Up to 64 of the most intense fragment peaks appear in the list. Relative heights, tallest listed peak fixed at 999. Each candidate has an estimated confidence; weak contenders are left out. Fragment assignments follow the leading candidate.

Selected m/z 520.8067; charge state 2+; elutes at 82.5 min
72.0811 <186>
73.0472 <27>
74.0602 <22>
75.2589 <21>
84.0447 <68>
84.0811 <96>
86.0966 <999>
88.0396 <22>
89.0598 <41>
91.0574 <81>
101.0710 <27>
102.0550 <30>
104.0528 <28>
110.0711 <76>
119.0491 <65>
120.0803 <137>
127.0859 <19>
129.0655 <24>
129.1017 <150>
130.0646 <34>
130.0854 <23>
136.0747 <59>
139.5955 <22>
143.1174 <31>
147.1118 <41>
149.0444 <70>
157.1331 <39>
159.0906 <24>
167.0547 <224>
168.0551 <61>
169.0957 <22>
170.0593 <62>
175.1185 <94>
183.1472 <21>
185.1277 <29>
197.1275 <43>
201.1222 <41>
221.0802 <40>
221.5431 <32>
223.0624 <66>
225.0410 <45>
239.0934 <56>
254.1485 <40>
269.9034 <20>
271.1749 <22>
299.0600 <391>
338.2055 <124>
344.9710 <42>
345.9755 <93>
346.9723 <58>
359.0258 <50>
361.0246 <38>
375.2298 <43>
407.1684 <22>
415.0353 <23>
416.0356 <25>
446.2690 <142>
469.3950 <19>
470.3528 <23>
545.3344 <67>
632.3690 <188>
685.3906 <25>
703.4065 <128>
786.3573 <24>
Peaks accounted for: {"y1 +R": 175.1185, "y3 +SL": 375.2298, "y4 +A": 446.2690, "y5 +V": 545.3344, "y6 +S": 632.3690, "y7 +A": 703.4065, "b3 +(pyro)-QIL": 338.2055, "y2-NH3": 271.1749, "y7-H2O": 685.3906, "a1": 84.0447, "a2": 197.1275, "LA-CO internal": 157.1331, "LA internal": 185.1277, "SL internal": 201.1222, "V immonium": 72.0811, "L/I immonium": 86.0966, "Q immonium": 101.0710}
Call: (pyro)-QILASVASLR
Confidence: near certain, 99%
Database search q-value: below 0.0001
Residues the ladder does not order: Q1-L3, S8-L9

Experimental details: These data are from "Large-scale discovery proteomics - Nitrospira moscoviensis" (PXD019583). organism=Nitrospira moscoviensis. Conditions of this sample: run type: fraction series; strain: M-1; genome: NZ_CP011801.1; material: cells; medium: NOB mineral salts medium with nitrite; setting: membrane bioreactor, steady state; extract: soluble protein fraction, high pH reversed-phase fractionated; fraction: high pH fraction 6. The peptides come from proteins digested with trypsin. The instrument was Q Exactive.